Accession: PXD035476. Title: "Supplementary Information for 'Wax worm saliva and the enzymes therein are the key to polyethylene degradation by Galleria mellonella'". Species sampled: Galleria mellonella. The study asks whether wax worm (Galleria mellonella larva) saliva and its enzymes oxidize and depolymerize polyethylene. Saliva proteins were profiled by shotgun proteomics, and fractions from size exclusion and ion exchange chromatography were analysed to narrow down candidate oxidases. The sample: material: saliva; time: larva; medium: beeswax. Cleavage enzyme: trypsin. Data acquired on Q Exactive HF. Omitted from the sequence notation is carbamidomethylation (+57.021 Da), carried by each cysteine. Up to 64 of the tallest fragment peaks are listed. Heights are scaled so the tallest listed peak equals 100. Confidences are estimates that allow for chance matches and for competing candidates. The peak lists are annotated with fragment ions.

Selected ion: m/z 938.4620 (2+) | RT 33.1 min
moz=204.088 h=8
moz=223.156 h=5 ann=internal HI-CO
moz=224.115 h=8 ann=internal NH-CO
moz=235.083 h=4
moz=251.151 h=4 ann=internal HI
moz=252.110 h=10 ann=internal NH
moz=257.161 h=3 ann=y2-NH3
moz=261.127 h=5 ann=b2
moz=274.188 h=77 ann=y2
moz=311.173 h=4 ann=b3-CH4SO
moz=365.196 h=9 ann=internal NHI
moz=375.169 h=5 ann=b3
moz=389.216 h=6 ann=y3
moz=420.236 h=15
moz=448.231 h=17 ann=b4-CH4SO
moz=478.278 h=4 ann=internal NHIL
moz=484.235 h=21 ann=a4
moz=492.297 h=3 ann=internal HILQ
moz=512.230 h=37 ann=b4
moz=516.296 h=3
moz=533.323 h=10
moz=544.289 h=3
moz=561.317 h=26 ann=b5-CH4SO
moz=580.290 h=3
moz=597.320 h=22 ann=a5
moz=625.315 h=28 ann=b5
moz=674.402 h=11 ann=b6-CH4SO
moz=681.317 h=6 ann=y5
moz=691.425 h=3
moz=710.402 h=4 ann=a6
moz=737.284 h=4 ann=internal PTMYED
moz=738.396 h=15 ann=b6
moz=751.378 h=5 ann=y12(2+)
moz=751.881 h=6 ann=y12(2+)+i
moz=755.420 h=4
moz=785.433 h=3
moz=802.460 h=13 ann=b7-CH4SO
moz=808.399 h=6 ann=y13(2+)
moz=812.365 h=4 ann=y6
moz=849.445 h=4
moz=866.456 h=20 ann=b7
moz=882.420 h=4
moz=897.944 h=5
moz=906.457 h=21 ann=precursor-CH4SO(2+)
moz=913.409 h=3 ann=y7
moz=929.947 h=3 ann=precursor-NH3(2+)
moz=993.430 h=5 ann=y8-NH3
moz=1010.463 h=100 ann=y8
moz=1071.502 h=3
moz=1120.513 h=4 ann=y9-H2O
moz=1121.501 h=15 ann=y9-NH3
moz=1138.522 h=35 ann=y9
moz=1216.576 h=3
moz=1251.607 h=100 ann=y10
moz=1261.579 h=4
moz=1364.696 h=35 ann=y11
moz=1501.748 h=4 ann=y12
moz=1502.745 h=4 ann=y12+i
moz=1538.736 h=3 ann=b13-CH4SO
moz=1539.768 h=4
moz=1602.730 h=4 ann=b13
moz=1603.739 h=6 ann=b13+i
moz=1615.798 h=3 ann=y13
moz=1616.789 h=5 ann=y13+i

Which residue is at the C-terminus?
R, arginine.

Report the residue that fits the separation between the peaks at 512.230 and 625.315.
Taking the difference yields 113.085, in agreement with leucine or isoleucine (L/I), residue mass 113.084.

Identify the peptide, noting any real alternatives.
  LM[Oxidation]NHILQPTMYEDVR	0.99

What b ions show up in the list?
b2, b3, b4, b5, b6, b7 and b13.